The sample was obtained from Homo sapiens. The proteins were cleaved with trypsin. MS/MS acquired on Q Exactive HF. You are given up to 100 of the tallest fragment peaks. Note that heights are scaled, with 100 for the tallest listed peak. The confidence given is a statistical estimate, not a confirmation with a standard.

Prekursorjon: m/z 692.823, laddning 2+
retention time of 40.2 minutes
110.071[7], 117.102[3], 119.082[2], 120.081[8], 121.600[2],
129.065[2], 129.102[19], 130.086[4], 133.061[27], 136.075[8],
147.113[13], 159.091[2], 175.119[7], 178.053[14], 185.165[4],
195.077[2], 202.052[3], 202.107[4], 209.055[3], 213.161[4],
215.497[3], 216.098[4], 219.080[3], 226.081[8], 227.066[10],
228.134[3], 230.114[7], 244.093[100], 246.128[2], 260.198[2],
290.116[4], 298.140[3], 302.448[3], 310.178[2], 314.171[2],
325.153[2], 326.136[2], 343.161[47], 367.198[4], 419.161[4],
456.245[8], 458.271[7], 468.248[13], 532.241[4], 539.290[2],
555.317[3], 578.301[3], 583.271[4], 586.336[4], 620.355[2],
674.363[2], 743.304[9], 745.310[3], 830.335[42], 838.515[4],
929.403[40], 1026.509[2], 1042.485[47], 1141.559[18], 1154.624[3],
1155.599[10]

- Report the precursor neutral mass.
  1383.631 Da, i.e. (m/z − 1.00728) × 2.

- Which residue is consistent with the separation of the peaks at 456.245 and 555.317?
  The match is valine (V): gap 99.072, residue mass 99.068.

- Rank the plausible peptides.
    DQVLVSC[Carbamidomethyl]DTGYK [very high, 99%]

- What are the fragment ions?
  129.102 [y1-H2O], 130.086 [y1-NH3], 136.075 [imm Y], 147.113 [y1], 185.165 [internal VL-CO], 213.161 [internal VL], 216.098 [a2], 226.081 [b2-H2O], 227.066 [b2-NH3], 228.134 [internal QV], 244.093 [b2], 310.178 [y2], 325.153 [b3-H2O], 326.136 [b3-NH3], 343.161 [b3], 367.198 [y3], 456.245 [b4], 468.248 [y4], 555.317 [b5], 583.271 [y5], 743.304 [y6], 830.335 [y7], 929.403 [y8], 1042.485 [y9], 1141.559 [y10]

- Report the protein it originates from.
  Mannan-binding lectin serine protease 1 (MASP1, P48740), residues 323 to 334.